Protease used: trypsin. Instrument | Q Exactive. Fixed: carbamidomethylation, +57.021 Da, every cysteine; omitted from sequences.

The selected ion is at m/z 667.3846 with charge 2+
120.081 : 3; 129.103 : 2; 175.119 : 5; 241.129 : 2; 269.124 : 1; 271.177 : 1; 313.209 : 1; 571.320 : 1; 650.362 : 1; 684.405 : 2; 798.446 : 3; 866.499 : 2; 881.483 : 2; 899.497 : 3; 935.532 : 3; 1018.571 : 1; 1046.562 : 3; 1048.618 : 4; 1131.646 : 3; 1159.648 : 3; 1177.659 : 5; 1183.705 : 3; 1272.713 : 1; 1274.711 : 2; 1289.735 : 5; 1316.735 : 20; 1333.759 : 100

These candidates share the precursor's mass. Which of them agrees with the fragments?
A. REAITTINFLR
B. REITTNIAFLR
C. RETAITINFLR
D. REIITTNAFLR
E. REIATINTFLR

E fits best.

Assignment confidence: near certain, 99%
Fragment matches:
m/z 175.119: y1
m/z 650.362: y5
m/z 935.532: y8
m/z 1048.618: y9
m/z 1177.659: y10
m/z 571.320: b5
m/z 684.405: b6
m/z 798.446: b7
m/z 899.497: b8
m/z 1046.562: b9
m/z 1159.648: b10
m/z 271.177: y2-NH3
m/z 269.124: b2-NH3
m/z 881.483: b8-H2O
m/z 1018.571: a9
m/z 1131.646: a10
m/z 1333.759: precursor
m/z 120.081: imm F